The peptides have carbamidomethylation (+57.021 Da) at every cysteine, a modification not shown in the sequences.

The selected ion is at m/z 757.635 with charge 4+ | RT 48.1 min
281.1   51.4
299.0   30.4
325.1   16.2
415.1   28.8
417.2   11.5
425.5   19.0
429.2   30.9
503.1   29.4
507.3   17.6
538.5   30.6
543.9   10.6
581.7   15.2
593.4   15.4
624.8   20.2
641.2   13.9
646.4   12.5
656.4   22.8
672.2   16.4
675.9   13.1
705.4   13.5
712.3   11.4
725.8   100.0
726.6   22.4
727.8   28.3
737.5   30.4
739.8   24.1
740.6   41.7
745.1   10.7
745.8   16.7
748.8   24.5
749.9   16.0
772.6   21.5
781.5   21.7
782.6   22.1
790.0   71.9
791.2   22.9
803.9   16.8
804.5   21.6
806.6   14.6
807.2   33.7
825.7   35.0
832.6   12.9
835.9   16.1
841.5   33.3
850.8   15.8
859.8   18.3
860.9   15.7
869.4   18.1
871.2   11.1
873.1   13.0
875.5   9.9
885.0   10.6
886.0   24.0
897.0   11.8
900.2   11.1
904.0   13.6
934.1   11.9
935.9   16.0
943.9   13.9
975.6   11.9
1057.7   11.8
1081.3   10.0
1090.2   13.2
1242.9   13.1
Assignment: ALAAGGHAVM(+15.99)LGSLLAGTEESPGATEIFQGR
Probability correct: 0.90
Lower-ranked matches: -
Modifications: oxidation on M10
Formula: C130H211N37O44S
Calculated monoisotopic mass: 3026.5131 Da
Bond coverage: 7 of 30
Protein match: Inosine-5'-monophosphate dehydrogenase (guaB, P65169)
Location: 352-382
Species: Staphylococcus aureus
Order taken from the database: A1-A8, V9-L15, G17-T18, E20-S21, P22-I27, F28-R31
Labelled peaks: {"y4+": 507.3, "y10++": 538.5, "y12++": 646.4, "y15++": 790.0, "y16++": 825.7, "b8++": 325.1, "b16++": 725.8, "b18++": 804.5, "b19++": 869.4, "b17-H2O++": 745.1}

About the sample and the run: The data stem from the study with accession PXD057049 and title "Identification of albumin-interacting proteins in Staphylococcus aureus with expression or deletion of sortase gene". Organism: Staphylococcus aureus. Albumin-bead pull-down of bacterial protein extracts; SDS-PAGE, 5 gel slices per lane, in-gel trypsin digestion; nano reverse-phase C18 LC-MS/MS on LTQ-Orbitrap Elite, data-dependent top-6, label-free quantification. Sample conditions: genotype: srtA deletion; treatment: albumin bait; extract: albumin pull-down. Protease: trypsin. Which instrument and fragmentation? LTQ Orbitrap Elite and CID. Fragment m/z values are accurate only to about 0.5.